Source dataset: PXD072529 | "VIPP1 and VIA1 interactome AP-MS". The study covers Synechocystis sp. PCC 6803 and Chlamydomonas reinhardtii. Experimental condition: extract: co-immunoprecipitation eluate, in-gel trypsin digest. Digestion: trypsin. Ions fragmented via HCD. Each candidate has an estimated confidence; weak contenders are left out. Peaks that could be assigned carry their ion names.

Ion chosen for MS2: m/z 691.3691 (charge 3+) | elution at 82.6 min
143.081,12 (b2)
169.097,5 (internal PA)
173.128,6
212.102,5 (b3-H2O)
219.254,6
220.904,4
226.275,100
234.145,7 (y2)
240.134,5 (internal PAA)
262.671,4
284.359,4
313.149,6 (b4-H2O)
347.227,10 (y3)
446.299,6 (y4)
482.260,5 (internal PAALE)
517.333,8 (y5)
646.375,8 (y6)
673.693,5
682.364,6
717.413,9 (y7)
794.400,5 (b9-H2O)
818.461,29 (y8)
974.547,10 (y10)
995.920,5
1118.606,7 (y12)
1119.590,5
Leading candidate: AASTPAALEAAGSGVTAEAVLSK
Reliability: high, 90%
Elemental formula: C88H150N24O33
Theoretical neutral mass: 2071.0797 Da
Matched intensity: 48%
Bonds covered: 10 of 22
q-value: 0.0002
Species: Chlamydomonas reinhardtii